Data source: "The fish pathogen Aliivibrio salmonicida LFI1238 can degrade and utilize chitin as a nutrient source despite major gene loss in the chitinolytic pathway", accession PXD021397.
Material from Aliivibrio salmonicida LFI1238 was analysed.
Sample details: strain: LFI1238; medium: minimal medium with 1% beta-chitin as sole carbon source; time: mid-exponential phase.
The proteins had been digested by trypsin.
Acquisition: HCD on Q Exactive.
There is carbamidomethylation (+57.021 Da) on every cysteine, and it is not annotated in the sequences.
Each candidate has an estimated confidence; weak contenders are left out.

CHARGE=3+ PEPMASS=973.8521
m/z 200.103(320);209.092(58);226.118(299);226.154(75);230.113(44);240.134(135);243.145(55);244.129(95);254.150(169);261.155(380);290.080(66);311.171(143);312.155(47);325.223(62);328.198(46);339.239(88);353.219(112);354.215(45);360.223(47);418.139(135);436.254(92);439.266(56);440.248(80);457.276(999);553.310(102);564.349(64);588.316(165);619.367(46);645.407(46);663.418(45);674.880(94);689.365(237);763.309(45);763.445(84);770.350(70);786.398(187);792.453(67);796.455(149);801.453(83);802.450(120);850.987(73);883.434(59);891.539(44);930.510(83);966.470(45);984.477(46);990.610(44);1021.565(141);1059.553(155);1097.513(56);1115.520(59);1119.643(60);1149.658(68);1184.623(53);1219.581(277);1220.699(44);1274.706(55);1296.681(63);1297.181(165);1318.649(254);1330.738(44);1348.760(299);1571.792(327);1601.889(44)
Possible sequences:
1. AQKPQPIKVETQPGVVCEQITMPVNK (firm)
Error: -0.4 ppm
Intensity explained: 84%
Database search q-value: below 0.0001
From protein: Histidinol dehydrogenase (hisD, B6EJ88)
Protein's organism: Aliivibrio salmonicida
Neutral mass: 2918.534 Da
Order not shown by the fragments: A1-Q2, P4-Q5, P6-I7, P13-V15, N25-K26
Fragment matches: y4 = 457.276, y2 = 261.155, y14 = 1571.792, b2 = 200.103, internal-PQ = 226.118, b12 = 1348.760, y10 = 1219.581, y11 = 1318.649, y6 = 689.365, y14++ = 786.398, internal-PGV = 254.150, y23++ isotope = 1297.181, y5 = 588.316, y9 = 1059.553, b3-NH3 = 311.171, internal-CEQ = 418.139, y7 = 802.450, internal-PGVV = 353.219, b5 = 553.310, y2-NH3 = 244.129, b12++ = 674.880, internal-PQPI = 436.254, internal-PIK = 339.239, b7 = 763.445, b15++ = 801.453, y8 = 930.510, y4-NH3 = 440.248, internal-KP = 226.154, b16++ = 850.987, b15-H2O++ = 792.453, internal-CE = 290.080, internal-PQPIK = 564.349, y23++ = 1296.681, b10 = 1119.643, y4-H2O = 439.266, y2-H2O = 243.145, y3 = 360.223, b3 = 328.198, internal-PQPIKV = 663.418, internal-QKP = 354.215, b11 = 1220.699, b8 = 891.539, b9 = 990.610, b12-H2O = 1330.738, internal-TQ = 230.113, b15 = 1601.889